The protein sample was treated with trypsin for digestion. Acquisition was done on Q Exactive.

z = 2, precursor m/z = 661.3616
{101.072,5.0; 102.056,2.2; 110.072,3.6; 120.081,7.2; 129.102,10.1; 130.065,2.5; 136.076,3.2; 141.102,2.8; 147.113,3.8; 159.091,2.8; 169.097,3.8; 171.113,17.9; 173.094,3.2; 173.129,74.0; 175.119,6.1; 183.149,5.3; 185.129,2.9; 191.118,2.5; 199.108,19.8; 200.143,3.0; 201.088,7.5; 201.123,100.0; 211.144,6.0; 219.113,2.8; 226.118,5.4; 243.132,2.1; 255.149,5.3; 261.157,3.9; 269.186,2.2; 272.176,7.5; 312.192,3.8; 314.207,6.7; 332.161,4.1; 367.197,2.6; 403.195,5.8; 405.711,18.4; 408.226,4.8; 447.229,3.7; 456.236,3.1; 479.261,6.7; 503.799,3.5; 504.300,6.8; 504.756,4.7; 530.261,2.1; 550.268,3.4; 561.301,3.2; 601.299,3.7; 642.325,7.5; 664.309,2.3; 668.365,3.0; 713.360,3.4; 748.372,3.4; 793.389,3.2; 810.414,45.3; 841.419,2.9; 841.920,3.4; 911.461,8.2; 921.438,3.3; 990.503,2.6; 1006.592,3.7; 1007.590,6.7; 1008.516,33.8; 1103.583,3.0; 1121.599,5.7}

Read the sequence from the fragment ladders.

The precursor is at m/z 661.3616, its charge is 2+, and its neutral mass is 1320.709 Da.

Start at 19.018 (water plus a proton) and follow the y series from the C-terminus:
y1 147.113: +128.095 = K
y2 261.157: +114.044 = N
y3 408.226: +147.069 = F
y4 479.261: +71.035 = A
y5 642.325: +163.064 = Y
y6 713.360: +71.035 = A
y7 810.414: +97.054 = P
y8 911.461: +101.047 = T
y9 1008.516: +97.055 = P
y10 1121.599: +113.083 = L/I
Subtracting the last y ion from MH+: 200.12 = a gap consistent with L/I + S, or T + V

b ions: N-terminus first, starting mass one proton (1.007):
b2 201.123: +200.116 = a gap consistent with L/I + S, or T + V
b3 314.207: +113.084 = L/I

Combined: <gap 200.116>LPTPAYAFNK. These steps give only the mass of each gap. Mass does not tell L from I, so L stands for either.

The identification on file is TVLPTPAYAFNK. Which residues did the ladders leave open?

TV accounts for the 200.116 gap (calc. 200.116).
Whole peptide: calculated 1320.708 Da, measured 1320.709.

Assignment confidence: 99%
Interpreted peaks:
- 120.081: immonium F
- 129.102: y1-H2O
- 136.076: immonium Y
- 141.102: int. PA-CO
- 147.113: y1
- 169.097: int. PA
- 171.113: int. PT-CO
- 173.129: a2
- 183.149: int. LP-CO
- 191.118: int. AF-CO
- 199.108: int. PT
- 201.123: b2
- 211.144: int. LP
- 219.113: int. AF
- 261.157: y2
- 312.192: int. LPT
- 314.207: b3
- 332.161: int. PAY
- 367.197: int. PTPA
- 403.195: int. PAYA
- 405.711: y7++
- 408.226: y3
- 447.229: y8-H2O++
- 456.236: y8++
- 479.261: y4
- 504.756: y9++
- 530.261: int. PTPAY
- 550.268: int. PAYAF
- 561.301: y10++
- 601.299: int. PTPAYA
- 642.325: y5
- 664.309: int. PAYAFN
- 713.360: y6
- 793.389: y7-NH3
- 810.414: y7
- 911.461: y8
- 990.503: y9-H2O
- 1008.516: y9
- 1103.583: y10-H2O
- 1121.599: y10